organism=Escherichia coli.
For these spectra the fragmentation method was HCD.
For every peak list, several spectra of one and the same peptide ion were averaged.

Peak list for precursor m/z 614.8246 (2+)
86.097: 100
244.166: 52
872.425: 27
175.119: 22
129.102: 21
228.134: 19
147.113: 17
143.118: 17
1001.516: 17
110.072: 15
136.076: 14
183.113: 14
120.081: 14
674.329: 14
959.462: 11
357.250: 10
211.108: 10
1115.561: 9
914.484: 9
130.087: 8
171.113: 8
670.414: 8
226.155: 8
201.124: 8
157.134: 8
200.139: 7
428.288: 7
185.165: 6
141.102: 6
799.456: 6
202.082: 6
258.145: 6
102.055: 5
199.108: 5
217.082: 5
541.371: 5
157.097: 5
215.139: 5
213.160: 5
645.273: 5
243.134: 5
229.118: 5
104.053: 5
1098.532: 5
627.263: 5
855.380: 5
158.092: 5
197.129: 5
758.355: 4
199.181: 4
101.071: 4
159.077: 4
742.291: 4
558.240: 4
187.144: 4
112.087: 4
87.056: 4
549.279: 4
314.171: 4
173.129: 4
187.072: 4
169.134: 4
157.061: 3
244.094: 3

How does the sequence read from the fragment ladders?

With a charge of 2+, the precursor at m/z 614.8246 amounts to 1227.635 Da as a neutral molecule.

y series from the C-terminal end, starting value H2O + H+ (19.018):
y1 147.113: +128.095 = K
y2 244.166: +97.053 = P
y3 357.250: +113.084 = L/I
y4 428.288: +71.038 = A
y5 541.371: +113.083 = L/I
y6 670.414: +129.043 = E
y7 799.456: +129.042 = E
y8 914.484: +115.028 = maybe D
y9 1001.516: +87.032 = S
y10 1115.561: +114.045 = N
From the last y ion up to MH+: 113.08 = L/I

That gives LNS[gap 115.028]EELALPK; these steps do not settle the rest. L stands for leucine or isoleucine, which have the same mass.

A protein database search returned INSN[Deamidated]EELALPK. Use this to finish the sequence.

Gap 115.028 -> N[Deamidated] (115.027)
The peptide's calculated mass is 1227.635 Da.

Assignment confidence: confident, 99%
Peak annotations:
- 86.097: imm(L/I)
- 87.056: imm(N)
- 102.055: imm(E)
- 129.102: y1-H2O
- 130.087: y1-NH3
- 147.113: y1
- 200.139: a2
- 202.082: internal NS
- 211.108: b2-NH3
- 215.139: internal EL-CO
- 226.155: y2-H2O
- 228.134: b2
- 243.134: internal EL
- 244.166: y2
- 314.171: internal ELA
- 357.250: y3
- 428.288: y4
- 541.371: y5
- 549.279: y10-H2O^2
- 670.414: y6
- 799.456: y7
- 855.380: b8-NH3
- 914.484: y8
- 1001.516: y9
- 1098.532: y10-NH3
- 1115.561: y10